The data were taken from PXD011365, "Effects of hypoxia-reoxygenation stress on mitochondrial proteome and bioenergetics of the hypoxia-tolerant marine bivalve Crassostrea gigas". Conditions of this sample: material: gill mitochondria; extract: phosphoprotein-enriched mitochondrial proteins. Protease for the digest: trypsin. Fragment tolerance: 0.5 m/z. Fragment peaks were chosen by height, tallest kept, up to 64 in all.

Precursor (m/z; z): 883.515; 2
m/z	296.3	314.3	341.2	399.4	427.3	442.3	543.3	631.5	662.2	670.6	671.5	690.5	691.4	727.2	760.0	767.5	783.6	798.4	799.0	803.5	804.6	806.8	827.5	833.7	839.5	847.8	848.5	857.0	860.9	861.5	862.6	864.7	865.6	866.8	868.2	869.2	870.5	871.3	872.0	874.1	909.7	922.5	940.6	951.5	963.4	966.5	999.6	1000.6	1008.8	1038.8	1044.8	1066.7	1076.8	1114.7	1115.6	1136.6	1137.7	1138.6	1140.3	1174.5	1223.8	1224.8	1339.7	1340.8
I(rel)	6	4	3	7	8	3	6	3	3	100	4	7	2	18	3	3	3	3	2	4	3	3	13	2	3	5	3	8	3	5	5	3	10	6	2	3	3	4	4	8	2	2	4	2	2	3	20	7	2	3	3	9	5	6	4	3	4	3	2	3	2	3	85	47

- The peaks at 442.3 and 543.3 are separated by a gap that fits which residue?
  The two peaks differ by 101.0; this matches threonine (T), residue mass 101.0.

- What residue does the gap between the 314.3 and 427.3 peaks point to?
  Delta = 113.0; match: leucine or isoleucine (L/I) (residue mass 113.1).

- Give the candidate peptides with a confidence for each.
  1. ISIIPQDPVLFTGPLR - firm, 99%

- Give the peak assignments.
  y12^2+ (670.6), y12 (1339.7), y12 isotope (1340.8), y9 (999.6), y13^2+ (727.2), b4 (427.3), y6 (690.5), y9 isotope (1000.6), a4 (399.4), y10 (1114.7), b3-H2O (296.3), y5 (543.3), b10 (1076.8), b3 (314.3), y7 (803.5), y10 isotope (1115.6), y11-H2O (1224.8), b7 (767.5), y14^2+ (783.6), y7 isotope (804.6), y4 (442.3), b8 (864.7), b11 (1223.8), y6 isotope (691.4)

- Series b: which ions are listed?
  b3, b4, b7, b8, b10 and b11.

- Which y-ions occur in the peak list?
  y4, y5, y6, y7, y9, y10, y12, y13 and y14.

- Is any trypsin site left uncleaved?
  None.